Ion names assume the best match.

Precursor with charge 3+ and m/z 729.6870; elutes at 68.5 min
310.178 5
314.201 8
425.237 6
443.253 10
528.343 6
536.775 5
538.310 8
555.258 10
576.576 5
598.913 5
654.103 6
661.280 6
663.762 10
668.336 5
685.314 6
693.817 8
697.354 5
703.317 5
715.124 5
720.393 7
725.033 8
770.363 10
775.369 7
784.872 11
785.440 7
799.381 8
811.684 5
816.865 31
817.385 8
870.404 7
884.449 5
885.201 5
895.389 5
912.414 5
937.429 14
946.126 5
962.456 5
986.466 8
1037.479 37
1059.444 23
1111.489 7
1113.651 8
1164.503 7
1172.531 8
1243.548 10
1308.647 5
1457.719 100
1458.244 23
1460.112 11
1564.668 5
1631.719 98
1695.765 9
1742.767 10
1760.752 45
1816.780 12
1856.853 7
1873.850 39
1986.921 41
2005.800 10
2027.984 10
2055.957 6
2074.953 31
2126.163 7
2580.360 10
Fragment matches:
310.178  y2 +YK
770.363  y6
703.317  y12 2+
1631.719  y14 +PE
1760.752  y15 +E
1873.850  y16 +L
937.429  y16 2+
1986.921  y17 +I
1037.479  y18 2+ +S
1742.767  y15-H2O
1856.853  y16-NH3
2055.957  y18-H2O
Best candidate: ISILEPETGKDM[Oxidation]SPYEAYK (90%)
PTMs: oxidation on M12
Monoisotopic mass: 2186.0453 Da
Share of listed intensity explained: 37%
Backbone bonds with an ion: 8 of 18
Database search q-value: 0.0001
Species: Homo sapiens
Stretches of unproven order: P6-E7, T8-S13, P14-A17, Y18-K19
Probably mixed in: VDALM[Oxidation]DEINFM[Oxidation]K (2+, m/z 729.33): y4 555.258, b6 661.280, y5 668.336, y7 912.414, y8 1059.444, y9 1172.531

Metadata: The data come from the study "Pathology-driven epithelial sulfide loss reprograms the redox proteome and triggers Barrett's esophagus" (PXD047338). Species of origin: Homo sapiens. Sample details: material: esophageal biopsy. For digestion, trypsin was used. Spectrometer: timsTOF Pro 2.